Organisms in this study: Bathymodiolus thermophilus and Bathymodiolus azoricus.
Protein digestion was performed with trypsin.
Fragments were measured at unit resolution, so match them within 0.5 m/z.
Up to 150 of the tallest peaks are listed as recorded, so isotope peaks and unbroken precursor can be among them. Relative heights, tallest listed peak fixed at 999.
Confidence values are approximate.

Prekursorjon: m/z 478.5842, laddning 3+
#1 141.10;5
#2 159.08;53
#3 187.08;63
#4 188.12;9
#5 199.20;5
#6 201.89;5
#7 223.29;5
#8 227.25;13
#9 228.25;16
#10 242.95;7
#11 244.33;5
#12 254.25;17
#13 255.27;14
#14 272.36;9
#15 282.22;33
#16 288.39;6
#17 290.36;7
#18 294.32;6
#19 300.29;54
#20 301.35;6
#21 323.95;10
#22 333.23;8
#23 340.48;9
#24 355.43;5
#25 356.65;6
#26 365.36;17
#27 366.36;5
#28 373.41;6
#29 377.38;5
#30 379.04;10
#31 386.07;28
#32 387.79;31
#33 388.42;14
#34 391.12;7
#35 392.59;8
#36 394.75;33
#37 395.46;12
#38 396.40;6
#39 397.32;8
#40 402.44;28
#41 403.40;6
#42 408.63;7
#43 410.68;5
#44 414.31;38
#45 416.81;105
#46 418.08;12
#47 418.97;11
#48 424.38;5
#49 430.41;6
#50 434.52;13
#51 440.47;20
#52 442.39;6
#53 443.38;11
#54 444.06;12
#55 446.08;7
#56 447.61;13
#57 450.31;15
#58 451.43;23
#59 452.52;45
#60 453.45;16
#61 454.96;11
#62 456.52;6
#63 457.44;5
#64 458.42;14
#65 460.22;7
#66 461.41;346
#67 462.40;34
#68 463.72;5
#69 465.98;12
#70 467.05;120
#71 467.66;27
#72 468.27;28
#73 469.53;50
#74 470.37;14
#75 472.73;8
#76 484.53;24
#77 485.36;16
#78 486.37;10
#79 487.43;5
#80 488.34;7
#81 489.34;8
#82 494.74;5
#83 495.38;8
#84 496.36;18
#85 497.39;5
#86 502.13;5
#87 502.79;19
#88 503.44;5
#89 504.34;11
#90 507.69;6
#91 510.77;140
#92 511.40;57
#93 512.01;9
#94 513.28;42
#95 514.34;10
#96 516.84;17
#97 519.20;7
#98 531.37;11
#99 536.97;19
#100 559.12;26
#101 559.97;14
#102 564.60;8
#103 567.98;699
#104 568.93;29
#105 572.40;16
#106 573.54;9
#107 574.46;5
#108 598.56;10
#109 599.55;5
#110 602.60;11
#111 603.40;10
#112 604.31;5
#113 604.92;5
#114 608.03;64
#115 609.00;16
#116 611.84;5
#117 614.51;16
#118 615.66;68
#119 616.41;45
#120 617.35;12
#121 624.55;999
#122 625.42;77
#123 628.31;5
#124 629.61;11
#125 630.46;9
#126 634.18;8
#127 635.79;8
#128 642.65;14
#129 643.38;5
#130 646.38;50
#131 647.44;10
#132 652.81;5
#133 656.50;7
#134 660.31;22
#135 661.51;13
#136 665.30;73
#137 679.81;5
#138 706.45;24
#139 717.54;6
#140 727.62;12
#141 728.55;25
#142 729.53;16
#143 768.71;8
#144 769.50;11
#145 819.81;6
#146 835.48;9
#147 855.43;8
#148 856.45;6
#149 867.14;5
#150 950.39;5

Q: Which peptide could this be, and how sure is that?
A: DALNVFKDENIR
Posterior probability: 99%

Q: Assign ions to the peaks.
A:
402.44	y3
646.38	y5
387.79	y6 2+
461.41	y7 2+
510.77	y8 2+
567.98	y9 2+
624.55	y10 2+
416.81	y10 3+
187.08	b2
300.29	b3
414.31	b4
660.31	b6
394.75	b7 2+
282.22	b3-H2O
159.08	a2
403.40	y3 isotope
647.44	y5 isotope

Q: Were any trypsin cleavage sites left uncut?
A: 1, after K7.

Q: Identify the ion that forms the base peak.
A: mz=624.55; ion=y10 2+; description=the last 10 residues (LNVFKDENIR), charge 2+

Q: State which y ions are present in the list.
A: y3, y5, y6, y7, y8, y9 and y10.

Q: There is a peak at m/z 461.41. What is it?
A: You are looking at y7 2+ at m/z 461.41, which corresponds to the last 7 residues (FKDENIR), charge 2+.